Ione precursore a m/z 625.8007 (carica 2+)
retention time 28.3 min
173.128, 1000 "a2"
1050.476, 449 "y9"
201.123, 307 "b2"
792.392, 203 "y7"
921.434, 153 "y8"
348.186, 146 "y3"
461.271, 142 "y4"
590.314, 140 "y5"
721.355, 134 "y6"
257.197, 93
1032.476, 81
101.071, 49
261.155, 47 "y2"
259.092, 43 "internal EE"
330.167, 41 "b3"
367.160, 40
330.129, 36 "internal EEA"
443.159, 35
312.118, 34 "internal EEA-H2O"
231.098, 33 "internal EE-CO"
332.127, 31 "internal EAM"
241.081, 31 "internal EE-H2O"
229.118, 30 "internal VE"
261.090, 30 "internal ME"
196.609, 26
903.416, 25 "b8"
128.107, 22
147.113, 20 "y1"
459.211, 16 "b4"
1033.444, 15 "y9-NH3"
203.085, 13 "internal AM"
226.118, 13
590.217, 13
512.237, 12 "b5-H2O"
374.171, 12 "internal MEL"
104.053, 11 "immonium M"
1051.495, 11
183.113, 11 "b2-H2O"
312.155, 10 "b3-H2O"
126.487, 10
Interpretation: TVEEAMELSNK - 99%
Formula: C51H87N13O21S; Theoretical neutral mass: 1249.5860 Da; Precursor mass error: +0.7 ppm; Cleavages seen: 9 of 10; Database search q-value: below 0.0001; From protein: Histidine biosynthesis trifunctional protein (SMACR_02870, A0A8S8ZWA6); Position in protein: 748-758; Neutral mass: 1249.587 Da

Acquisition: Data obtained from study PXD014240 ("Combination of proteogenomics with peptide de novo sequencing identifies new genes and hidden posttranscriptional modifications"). The sample is from Sordaria macrospora. Recorded for this sample: strain: R19027 (wild type); genotype: wild type; genome: PRJNA391581; material: mycelium; time: 7 days; medium: BMM liquid medium; method: trypsin digestion, pH 8. The protein sample was treated with trypsin for digestion.